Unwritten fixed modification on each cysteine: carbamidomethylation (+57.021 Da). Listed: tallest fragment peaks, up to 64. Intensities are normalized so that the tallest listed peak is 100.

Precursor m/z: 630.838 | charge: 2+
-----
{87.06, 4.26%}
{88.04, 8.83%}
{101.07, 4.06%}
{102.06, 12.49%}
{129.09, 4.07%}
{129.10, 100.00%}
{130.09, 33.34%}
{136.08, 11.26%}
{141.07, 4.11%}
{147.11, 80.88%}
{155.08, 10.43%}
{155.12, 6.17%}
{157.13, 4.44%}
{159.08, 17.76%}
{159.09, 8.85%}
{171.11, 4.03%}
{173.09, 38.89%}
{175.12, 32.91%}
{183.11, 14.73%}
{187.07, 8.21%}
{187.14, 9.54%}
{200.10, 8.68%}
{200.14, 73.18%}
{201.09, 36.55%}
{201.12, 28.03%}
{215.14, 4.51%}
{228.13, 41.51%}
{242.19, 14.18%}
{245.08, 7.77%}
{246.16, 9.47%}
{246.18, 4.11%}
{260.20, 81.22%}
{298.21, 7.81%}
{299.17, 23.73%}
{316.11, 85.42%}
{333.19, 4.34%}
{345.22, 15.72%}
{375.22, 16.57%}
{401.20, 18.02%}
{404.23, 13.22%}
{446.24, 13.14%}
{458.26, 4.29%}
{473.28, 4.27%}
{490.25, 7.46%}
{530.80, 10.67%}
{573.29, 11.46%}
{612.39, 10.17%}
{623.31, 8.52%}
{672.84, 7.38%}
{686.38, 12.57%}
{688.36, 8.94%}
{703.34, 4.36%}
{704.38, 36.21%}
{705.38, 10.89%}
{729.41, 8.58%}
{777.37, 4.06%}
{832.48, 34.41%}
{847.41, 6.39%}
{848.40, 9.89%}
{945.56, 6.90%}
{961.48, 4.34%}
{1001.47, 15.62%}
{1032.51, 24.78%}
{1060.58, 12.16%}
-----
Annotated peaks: {"y(1)": 147.11, "y(2)": 260.20, "y(3)": 375.22, "y(4)": 490.25, "y(6)": 704.38, "y(7)": 832.48, "y(8)": 945.56, "y(8)++": 473.28, "y(9)++": 530.80, "b(2)": 201.09, "b(3)": 316.11, "b(9)": 1001.47, "y(1)-H2O": 129.10, "y(1)-NH3": 130.09, "y(2)-H2O": 242.19, "y(6)-H2O": 686.38, "a(2)": 173.09, "internal-TL-CO": 187.14, "internal-TL": 215.14, "internal-ED": 245.08, "internal-DIKT": 458.26, "D immonium": 88.04, "E immonium": 102.06}
Proposed peptide: AEDIKTLDDLK
Posterior probability: 0.99
Chemical formula: C54H93N13O21 | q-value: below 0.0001 | Taxon: Paracoccus denitrificans | Order not fixed by the main ion series: A1-E2, T6-L7

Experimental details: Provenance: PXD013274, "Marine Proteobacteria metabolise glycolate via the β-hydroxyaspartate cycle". The biological material was derived from Paracoccus denitrificans PD1222. Mid-exponential cells in minimal medium with succinate or glycolate; SDS lysis with heat and sonication, TCEP reduction, iodoacetamide alkylation, SP3 cleanup, trypsin digestion, C18 desalting; LC-MS/MS on Q Exactive. Experimental condition: strain: PD1222; material: cells; time: mid-exponential phase; extract: SDS lysate, tryptic peptides (SP3). Cleaved with trypsin. Acquired on Q Exactive.